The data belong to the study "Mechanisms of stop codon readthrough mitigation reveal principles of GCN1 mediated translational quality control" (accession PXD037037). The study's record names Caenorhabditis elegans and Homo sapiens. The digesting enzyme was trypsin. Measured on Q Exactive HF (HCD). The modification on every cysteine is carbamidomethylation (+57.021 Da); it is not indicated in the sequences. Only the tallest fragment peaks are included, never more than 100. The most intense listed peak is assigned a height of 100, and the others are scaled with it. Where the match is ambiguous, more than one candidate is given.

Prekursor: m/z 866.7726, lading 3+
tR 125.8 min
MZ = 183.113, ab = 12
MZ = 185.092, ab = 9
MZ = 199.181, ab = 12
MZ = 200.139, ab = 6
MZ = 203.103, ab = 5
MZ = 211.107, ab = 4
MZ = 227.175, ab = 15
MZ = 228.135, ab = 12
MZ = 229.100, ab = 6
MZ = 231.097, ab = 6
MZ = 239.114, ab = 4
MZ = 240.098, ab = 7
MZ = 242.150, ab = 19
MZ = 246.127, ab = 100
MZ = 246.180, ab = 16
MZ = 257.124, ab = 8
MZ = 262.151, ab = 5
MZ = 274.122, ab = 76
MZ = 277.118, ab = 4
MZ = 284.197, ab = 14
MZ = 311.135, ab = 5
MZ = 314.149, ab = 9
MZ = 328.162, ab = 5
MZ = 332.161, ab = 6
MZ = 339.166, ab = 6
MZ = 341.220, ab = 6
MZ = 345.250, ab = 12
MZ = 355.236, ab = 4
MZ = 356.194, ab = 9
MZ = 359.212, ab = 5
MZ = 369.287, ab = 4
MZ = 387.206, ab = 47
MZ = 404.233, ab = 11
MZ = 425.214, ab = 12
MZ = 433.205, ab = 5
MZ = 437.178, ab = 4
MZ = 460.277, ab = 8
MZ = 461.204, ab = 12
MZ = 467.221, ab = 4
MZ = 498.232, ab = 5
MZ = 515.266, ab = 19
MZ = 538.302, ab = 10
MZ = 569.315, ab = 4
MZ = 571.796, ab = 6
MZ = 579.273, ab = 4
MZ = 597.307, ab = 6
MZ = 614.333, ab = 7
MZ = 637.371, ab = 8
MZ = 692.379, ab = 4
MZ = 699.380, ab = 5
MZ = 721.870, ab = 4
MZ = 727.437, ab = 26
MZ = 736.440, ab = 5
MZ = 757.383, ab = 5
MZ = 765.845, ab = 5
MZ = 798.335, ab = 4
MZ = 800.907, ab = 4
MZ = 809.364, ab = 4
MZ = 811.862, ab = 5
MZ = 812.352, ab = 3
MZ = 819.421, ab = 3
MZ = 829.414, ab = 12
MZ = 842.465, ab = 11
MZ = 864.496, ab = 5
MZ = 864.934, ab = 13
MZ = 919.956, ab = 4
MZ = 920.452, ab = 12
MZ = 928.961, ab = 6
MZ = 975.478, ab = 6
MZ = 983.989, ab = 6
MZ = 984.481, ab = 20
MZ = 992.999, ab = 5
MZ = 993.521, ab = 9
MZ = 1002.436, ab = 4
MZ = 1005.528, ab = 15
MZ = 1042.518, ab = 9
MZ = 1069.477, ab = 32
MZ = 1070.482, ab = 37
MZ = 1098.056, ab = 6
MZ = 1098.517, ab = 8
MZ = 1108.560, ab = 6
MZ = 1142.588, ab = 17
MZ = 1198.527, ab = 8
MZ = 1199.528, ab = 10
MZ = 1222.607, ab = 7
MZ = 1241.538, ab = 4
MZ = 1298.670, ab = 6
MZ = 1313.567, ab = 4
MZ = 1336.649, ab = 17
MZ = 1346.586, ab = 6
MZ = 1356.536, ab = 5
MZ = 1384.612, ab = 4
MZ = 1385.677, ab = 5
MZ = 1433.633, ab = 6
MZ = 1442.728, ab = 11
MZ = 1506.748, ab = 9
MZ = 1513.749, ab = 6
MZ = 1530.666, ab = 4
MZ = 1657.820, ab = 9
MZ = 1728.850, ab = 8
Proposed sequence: CLLQVQQAGSAGSGVHYDGPLDVVK (prob. 0.99)
Formula: C112H180N32O37S; Calculated monoisotopic mass: 2597.2908 Da; Error: +2.0 ppm; Species: Caenorhabditis elegans
Fragment ions: y2 at 246.18; y3 at 345.25; y4 at 460.28; y7 at 727.44; y8 at 842.47; y9 at 1005.53; y10 at 1142.59; y10++ at 571.80; y12 at 1298.67; y14 at 1442.73; y14++ at 721.87; y15 at 1513.75; y15++ at 757.38; y16++ at 800.91; y17 at 1657.82; y17++ at 829.41; y18 at 1728.85; y18++ at 864.93; y19++ at 928.96; y20++ at 993.00; y21++ at 1042.52; b2 at 274.12; b3 at 387.21; b4 at 515.27; b5 at 614.33; y19-H2O++ at 919.96; y19-NH3++ at 920.45; y20-H2O++ at 983.99; y20-NH3++ at 984.48; y22-NH3++ at 1098.06; b4-NH3 at 498.23; b5-NH3 at 597.31; a2 at 246.13; a3 at 359.21; internal LL-CO at 199.18; internal QV-CO at 200.14; internal LL at 227.18; internal QV at 228.14; internal LQ at 242.15; internal QQ at 257.12; internal QQA at 328.16; internal LQV at 341.22; internal LLQ at 355.24; internal QVQ at 356.19
Further peaks fit a co-eluting peptide: MAPSFEPYTEFCPR (2+, m/z 866.38): y4 at 579.27; y6 at 809.36; y8 at 1069.48; y9 at 1198.53